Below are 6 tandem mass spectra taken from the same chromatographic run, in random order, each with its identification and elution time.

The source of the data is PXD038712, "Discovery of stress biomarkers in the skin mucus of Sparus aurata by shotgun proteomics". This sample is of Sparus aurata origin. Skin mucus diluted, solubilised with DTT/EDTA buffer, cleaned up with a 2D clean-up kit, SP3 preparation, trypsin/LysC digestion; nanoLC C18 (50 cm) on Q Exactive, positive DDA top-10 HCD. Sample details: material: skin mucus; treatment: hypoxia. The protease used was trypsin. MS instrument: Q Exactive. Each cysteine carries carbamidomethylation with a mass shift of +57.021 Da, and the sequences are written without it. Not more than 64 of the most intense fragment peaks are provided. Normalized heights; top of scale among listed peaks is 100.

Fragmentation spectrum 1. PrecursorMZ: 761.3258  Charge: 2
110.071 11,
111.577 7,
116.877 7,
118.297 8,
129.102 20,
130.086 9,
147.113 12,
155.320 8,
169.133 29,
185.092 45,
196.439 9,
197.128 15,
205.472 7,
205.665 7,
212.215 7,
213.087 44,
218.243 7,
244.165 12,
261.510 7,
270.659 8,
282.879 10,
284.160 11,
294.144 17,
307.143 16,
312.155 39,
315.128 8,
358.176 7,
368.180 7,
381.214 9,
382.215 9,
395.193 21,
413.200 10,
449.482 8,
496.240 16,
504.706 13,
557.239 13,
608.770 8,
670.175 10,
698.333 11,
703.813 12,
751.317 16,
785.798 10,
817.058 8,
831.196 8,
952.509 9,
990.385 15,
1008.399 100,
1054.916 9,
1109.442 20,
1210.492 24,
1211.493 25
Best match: DPVTTPCGHSYCK
Confidence: 99%
Other candidates: none found
What each peak is: 110.071 -> immonium H, 129.102 -> y1-H2O, 130.086 -> y1-NH3, 147.113 -> y1, 169.133 -> int PV-CO, 185.092 -> a2, 197.128 -> int PV, 213.087 -> b2, 284.160 -> a3, 294.144 -> b3-H2O, 307.143 -> y2, 312.155 -> b3, 395.193 -> b4-H2O, 413.200 -> b4, 496.240 -> b5-H2O, 504.706 -> y8^2, 557.239 -> y4, 703.813 -> y12^2, 751.317 -> y6, 990.385 -> y8-H2O, 1008.399 -> y8, 1109.442 -> y9, 1210.492 -> y10, 1211.493 -> y10 iso1
Elution time: 22.0 minutes

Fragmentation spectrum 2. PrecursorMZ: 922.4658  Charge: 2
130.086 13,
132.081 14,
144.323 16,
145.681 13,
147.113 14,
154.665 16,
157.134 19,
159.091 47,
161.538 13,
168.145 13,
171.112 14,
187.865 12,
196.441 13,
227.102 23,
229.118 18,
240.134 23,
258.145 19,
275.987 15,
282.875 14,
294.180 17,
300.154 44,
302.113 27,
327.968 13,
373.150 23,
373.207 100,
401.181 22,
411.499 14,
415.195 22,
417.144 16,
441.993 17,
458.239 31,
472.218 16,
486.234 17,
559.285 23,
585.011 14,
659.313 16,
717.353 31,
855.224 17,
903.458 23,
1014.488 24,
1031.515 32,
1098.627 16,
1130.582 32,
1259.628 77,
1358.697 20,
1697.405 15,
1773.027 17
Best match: LADWVEVQSVSAWPEK
Confidence: 98%
Other candidates: none found
What each peak is: 130.086 -> y1-NH3, 147.113 -> y1, 157.134 -> a2, 159.091 -> immonium W, 227.102 -> int PE, 229.118 -> int VE, 258.145 -> y2-H2O, 300.154 -> b3, 302.113 -> int DW, 373.150 -> int ADW, 373.207 -> y3, 401.181 -> int DWV, 415.195 -> int WVE, 458.239 -> a4, 472.218 -> int ADWV, 486.234 -> b4, 559.285 -> y4, 717.353 -> y6, 903.458 -> y8, 1014.488 -> y9-NH3, 1031.515 -> y9, 1130.582 -> y10, 1259.628 -> y11, 1358.697 -> y12
Elution time: 117.4 minutes

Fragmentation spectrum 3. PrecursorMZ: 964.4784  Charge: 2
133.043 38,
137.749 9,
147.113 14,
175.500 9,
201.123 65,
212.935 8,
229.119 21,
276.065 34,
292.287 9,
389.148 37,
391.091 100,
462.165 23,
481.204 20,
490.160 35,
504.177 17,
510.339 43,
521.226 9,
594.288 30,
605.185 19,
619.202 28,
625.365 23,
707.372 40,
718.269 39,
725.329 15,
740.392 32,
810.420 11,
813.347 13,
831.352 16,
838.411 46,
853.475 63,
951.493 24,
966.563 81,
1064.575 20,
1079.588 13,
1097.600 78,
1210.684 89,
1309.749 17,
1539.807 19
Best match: DICDDVLMLLDDHLIK
Confidence: 99%
Other candidates: none found
What each peak is: 133.043 -> immonium C(cam), 147.113 -> y1, 201.123 -> a2, 229.119 -> b2, 276.065 -> int CD, 389.148 -> b3, 391.091 -> int CDD, 481.204 -> int LDDH, 490.160 -> int CDDV, 504.177 -> b4, 510.339 -> y4, 619.202 -> b5, 625.365 -> y5, 718.269 -> b6, 740.392 -> y6, 813.347 -> b7-H2O, 831.352 -> b7, 853.475 -> y7, 966.563 -> y8, 1079.588 -> y9-H2O, 1097.600 -> y9, 1210.684 -> y10, 1309.749 -> y11, 1539.807 -> y13
Elution time: 146.6 minutes

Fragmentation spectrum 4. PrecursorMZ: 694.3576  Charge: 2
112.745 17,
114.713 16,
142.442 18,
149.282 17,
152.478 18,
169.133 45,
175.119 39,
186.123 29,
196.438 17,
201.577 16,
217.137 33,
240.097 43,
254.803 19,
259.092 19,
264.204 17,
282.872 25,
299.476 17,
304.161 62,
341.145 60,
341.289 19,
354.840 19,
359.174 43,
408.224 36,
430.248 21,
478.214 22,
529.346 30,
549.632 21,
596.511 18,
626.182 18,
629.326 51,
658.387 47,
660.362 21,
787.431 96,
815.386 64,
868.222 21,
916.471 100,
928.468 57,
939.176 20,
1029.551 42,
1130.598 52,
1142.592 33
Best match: EQTLEEEIQLR
Confidence: 99%
Other candidates: none found
What each peak is: 175.119 -> y1, 240.097 -> b2-H2O, 341.145 -> b3-H2O, 529.346 -> y4, 658.387 -> y5, 787.431 -> y6, 916.471 -> y7, 1029.551 -> y8, 1130.598 -> y9
Probable second peptide in the scan: IMNVIGEPIDER, 2+, precursor 693.36. Ions: 304.161 -> y2, 359.174 -> b3, 629.326 -> y5, 815.386 -> y7, 928.468 -> y8
Elution time: 77.4 minutes

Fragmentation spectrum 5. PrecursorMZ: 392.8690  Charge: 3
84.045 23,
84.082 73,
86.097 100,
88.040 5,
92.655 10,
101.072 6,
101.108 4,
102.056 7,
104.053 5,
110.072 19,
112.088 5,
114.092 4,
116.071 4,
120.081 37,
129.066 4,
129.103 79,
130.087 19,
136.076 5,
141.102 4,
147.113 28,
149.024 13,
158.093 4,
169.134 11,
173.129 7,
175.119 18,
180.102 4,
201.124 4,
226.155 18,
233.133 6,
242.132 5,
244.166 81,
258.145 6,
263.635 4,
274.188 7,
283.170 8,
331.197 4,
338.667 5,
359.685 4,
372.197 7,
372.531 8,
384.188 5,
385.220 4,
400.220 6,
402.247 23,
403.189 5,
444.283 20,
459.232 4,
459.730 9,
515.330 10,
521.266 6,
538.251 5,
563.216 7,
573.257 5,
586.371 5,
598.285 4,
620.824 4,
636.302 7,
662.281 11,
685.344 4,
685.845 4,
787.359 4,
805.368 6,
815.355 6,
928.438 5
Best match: VKGDM[+15.9949]DASLPK
Confidence: 99%
Other candidates: none found
What each peak is: 84.082 -> immonium K-NH3, 86.097 -> immonium L/I, 88.040 -> immonium D, 101.108 -> immonium K, 104.053 -> immonium M, 129.103 -> y1-H2O, 130.087 -> y1-NH3, 147.113 -> y1, 226.155 -> y2-H2O, 244.166 -> y2, 400.220 -> b4, 444.283 -> y4, 598.285 -> b6-CH4SO, 662.281 -> b6
Elution time: 19.7 minutes

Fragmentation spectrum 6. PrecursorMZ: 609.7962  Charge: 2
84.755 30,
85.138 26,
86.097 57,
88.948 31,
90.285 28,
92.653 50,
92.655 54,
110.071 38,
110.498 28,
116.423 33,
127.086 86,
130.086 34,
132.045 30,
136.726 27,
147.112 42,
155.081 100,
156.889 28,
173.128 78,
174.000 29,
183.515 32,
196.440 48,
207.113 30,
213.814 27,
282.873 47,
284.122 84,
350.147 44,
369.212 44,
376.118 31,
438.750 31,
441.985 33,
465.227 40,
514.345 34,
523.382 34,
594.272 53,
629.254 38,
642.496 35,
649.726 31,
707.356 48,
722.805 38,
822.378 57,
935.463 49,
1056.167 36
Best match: GPEIDIESSSGK
Confidence: 99%
Other candidates: none found
What each peak is: 86.097 -> immonium L/I, 127.086 -> a2, 130.086 -> y1-NH3, 147.112 -> y1, 155.081 -> b2, 284.122 -> b3, 465.227 -> y5, 594.272 -> y6, 707.356 -> y7, 822.378 -> y8, 935.463 -> y9
Elution time: 38.1 minutes